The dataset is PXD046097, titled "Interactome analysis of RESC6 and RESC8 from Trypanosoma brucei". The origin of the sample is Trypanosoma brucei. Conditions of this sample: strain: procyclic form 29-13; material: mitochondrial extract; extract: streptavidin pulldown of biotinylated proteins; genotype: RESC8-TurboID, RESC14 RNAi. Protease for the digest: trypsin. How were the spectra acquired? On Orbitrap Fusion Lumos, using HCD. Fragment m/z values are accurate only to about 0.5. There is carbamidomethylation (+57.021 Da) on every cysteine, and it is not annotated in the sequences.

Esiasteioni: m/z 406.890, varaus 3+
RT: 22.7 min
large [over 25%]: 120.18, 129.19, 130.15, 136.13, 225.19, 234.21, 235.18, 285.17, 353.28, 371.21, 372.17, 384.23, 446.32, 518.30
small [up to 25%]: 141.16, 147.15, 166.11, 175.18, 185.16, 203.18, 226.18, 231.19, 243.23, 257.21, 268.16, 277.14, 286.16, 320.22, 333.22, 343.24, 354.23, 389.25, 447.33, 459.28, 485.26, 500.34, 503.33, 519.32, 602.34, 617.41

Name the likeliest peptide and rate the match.
KTESGVVFHSK (confidence 99%)

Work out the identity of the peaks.
120.18 [F immonium] | 129.19 [y1-H2O] | 147.15 [y1] | 234.21 [y2] | 243.23 [b5-H2O++] | 353.28 [y3-H2O] | 371.21 [y3] | 446.32 [b4] | 447.33 [b4 iso1] | 500.34 [y4-H2O] | 503.33 [b5] | 518.30 [y4] | 519.32 [y4 iso1] | 602.34 [b6] | 617.41 [y5]

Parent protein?
Flagellum targeting protein kharon1 (Tb10.6k15.1500, Q38A80), residues 376 to 386.

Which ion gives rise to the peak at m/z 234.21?
What appears at m/z 234.21 is y2, namely the last 2 residues (SK), charge 1+.

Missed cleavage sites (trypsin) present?
Count: 1. Location: after K1.

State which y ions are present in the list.
y1, y2, y3, y4 and y5.